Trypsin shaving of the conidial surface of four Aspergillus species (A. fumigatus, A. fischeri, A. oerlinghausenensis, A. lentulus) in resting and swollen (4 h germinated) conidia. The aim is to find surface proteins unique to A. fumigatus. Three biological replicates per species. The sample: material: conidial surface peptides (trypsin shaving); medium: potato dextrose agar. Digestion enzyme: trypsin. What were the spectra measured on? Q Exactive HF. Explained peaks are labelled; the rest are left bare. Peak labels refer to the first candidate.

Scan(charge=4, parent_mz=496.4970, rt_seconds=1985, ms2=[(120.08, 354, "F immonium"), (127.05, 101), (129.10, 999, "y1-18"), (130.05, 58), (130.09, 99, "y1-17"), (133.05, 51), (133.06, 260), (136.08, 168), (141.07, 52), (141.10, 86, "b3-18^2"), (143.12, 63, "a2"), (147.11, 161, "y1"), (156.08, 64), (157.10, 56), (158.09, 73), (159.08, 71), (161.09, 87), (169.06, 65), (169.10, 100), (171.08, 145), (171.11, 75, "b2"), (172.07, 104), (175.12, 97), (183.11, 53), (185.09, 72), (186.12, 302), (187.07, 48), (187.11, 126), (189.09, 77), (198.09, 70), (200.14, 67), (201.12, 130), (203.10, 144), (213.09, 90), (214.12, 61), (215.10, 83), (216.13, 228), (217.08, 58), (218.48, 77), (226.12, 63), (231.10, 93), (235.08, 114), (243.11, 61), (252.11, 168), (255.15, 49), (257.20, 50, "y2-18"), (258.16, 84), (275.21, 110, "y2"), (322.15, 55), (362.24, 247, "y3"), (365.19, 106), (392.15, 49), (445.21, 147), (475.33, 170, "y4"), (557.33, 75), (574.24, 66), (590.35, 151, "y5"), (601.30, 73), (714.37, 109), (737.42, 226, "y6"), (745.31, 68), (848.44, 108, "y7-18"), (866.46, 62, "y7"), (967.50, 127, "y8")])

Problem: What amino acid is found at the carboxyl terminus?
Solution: Lysine [K].

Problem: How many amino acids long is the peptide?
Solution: Peptide length = 19 residues.

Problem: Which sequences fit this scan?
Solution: IGKGSDEGNASTEFDISKK (confident)

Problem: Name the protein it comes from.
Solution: Large ribosomal subunit protein uL3 (Aud_001145, A0A8E0QIC1, Aspergillus udagawae), residues 333 to 351; the same sequence is also encoded elsewhere (other genes: 6).

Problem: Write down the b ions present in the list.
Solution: b2.

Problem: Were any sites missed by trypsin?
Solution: The count is 2, after K3 and K18.